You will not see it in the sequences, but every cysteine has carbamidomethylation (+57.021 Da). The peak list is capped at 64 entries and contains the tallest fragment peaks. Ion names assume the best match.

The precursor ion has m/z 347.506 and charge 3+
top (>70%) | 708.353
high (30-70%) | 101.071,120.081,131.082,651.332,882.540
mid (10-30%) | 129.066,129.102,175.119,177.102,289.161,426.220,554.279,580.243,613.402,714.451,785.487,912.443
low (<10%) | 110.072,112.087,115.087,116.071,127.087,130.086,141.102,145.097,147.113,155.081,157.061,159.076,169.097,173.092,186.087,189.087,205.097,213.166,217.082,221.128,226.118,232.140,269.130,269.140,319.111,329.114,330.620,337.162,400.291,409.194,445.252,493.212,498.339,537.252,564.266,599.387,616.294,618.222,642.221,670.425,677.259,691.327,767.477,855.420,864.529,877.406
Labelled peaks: 175.119: y1+, 289.161: y2+, 426.220: y3+, 554.279: y4+, 651.332: y5+, 708.353: y6+, 855.420: y7+, 912.443: y8+, 129.066: b2+, 186.087: b3+, 409.194: y3-NH3+, 537.252: y4-NH3+, 269.130: y4-NH3++, 691.327: y6-NH3+, 101.071: a2+, 127.087: GP-CO internal, 155.081: GP internal, 177.102: GF-CO internal, 205.097: GF internal, 226.118: PQ internal, 110.072: immonium H, 112.087: immonium R-NH3, 120.081: immonium F
Best match: GAGFGPQHNR (prob. 99%)
Modifications: none
Molecular formula: C44H65N17O13
Monoisotopic mass: 1039.4948 Da
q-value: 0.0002
Measured neutral mass: 1039.496 Da
Order not fixed by the main ion series: G1-A2

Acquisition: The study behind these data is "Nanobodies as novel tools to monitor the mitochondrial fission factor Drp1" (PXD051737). Sample from Homo sapiens. Experimental condition: strain: U2OS; material: cell lysate pull-down (bound fraction); extract: nanotrap immunoprecipitation. Protease used: trypsin. Instrument used: Q Exactive HF. Note that fragments of known charge are reported as if singly charged.